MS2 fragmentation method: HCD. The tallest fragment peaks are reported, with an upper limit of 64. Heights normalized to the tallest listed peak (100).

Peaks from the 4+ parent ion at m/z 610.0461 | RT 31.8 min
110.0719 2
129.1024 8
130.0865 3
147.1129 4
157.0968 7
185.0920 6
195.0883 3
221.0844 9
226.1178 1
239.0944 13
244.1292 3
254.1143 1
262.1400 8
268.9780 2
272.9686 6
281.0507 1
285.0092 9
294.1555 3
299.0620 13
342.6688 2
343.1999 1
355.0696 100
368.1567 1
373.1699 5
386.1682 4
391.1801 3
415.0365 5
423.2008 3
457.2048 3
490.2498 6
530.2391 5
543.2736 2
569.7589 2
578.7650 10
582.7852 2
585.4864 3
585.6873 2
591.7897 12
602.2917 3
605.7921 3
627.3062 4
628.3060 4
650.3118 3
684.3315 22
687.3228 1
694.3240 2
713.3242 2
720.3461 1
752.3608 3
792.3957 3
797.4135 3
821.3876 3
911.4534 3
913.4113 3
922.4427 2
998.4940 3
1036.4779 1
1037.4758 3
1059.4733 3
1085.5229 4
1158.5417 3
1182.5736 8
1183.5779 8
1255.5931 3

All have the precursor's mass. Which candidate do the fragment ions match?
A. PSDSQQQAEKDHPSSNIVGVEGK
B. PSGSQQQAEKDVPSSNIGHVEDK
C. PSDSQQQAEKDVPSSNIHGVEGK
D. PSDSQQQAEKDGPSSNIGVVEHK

B fits best. Ion types: b and y; matched: 4 for A, 22 for B, 4 for C and 3 for D.

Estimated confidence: 99%
Assignments:
  684.3315 y6
  591.7897 y11^2
  578.7650 b11^2
  262.1400 y2
  1183.5779 y11+i
  129.1024 y1-H2O
  1182.5736 y11
  157.0968 a2
  185.0920 b2
  490.2498 y4
  373.1699 y3-H2O
  386.1682 int. PSSN
  1085.5229 y10
  147.1129 y1
  628.3060 b12^2
  627.3062 y5
  911.4534 y8
  294.1555 int. GHV
  605.7921 parent-NH3^4
  797.4135 y7
  1255.5931 b12
  913.4113 b9
  391.1801 y3
  998.4940 y9
  457.2048 b5
  130.0865 y1-NH3
  244.1292 y2-H2O
  423.2008 int. GHVE
  569.7589 b11-H2O^2
  110.0719 imm(H)
  582.7852 y11-H2O^2
  543.2736 y10^2
  713.3242 b7
  342.6688 y6^2
  720.3461 b14^2
  343.1999 int. KDV